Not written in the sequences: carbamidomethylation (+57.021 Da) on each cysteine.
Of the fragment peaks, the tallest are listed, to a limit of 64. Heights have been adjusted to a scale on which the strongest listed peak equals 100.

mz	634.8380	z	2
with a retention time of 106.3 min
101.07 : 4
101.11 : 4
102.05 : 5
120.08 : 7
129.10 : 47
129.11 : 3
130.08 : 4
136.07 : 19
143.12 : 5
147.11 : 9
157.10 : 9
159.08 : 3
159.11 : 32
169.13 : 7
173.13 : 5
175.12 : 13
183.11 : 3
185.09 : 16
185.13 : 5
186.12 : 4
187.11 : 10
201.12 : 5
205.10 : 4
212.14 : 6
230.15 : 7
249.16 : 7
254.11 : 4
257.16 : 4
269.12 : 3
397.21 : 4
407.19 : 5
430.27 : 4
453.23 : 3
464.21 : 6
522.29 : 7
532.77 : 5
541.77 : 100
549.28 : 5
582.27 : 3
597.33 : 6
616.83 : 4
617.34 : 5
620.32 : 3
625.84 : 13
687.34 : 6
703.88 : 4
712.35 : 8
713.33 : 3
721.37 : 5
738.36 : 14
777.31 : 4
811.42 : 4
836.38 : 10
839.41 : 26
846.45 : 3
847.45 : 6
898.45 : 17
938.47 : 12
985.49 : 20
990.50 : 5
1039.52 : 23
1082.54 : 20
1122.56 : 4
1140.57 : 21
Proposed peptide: KTTVTGVEMFR
Confidence in the match: 0.99
Other possibilities: -
Modifications: none
Molecular formula: C55H93N15O17S
Monoisotopic mass: 1267.6595 Da
Mass error: +1.6 ppm
Matched intensity: 26%
Bond coverage: 8 of 10
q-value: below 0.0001
Observed mass: 1267.661 Da
Ion assignments: 175.12 (y1 +R), 453.23 (y3 +MF), 582.27 (y4 +E), 738.36 (y6 +GV), 839.41 (y7 +T), 938.47 (y8 +V), 1039.52 (y9 +T), 1140.57 (y10 +T), 230.15 (b2 +KT), 430.27 (b4 +TV), 1122.56 (y10-H2O), 212.14 (b2-H2O), 101.11 (a1), 625.84 (parent-H2O++), 102.05 (immonium E), 120.08 (immonium F)
Probable co-eluting peptide: SVPSSVDSISYK, 2+, precursor 634.82. Ions: 147.11 (y1), 187.11 (b2), 397.21 (y3), 597.33 (y5), 712.35 (y6), 811.42 (y7), 898.45 (y8), 985.49 (y9), 1082.54 (y10)

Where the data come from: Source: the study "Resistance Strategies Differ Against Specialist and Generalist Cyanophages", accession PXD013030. Sample conditions: organism: Synechococcus; treatment: cyanophage infection. The protease used was trypsin. Instrument: Q Exactive; fragmentation: HCD.